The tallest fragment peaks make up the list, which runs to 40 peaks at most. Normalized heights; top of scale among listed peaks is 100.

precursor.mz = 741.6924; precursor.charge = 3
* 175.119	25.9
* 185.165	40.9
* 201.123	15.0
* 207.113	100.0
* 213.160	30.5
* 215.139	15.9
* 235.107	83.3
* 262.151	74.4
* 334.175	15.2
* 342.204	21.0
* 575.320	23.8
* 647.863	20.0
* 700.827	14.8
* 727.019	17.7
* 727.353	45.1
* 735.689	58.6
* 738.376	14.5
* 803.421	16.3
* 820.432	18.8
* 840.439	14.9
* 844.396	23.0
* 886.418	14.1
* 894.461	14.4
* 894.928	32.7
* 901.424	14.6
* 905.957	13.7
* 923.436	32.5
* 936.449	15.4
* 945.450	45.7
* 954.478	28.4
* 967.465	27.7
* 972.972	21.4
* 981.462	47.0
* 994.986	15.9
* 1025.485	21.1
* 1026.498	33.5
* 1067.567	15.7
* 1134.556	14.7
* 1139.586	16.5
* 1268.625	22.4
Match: SFVTTSTVPGSQVYLVQESR and a calcium ion in place of two protons (+37.947 Da), position not fixed by the fragments (uncertain, 40%)
Fragment annotation: 175.119 -> y1 | 185.165 -> internal-LV-CO | 201.123 -> internal-VT | 207.113 -> a2 | 213.160 -> internal-LV | 235.107 -> b2 | 262.151 -> y2 | 334.175 -> b3 | 700.827 -> y12++ | 735.689 -> precursor-H2O+++ | 844.396 -> y15++ | 886.418 -> y16-NH3++ | 894.928 -> y16++ | 936.449 -> y17-H2O++ | 945.450 -> y17++ | 994.986 -> y18++

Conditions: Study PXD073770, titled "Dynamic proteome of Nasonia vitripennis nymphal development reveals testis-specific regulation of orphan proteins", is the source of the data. The sample was taken from Nasonia vitripennis. Cleaved with trypsin. The measurements were made on Q Exactive HF.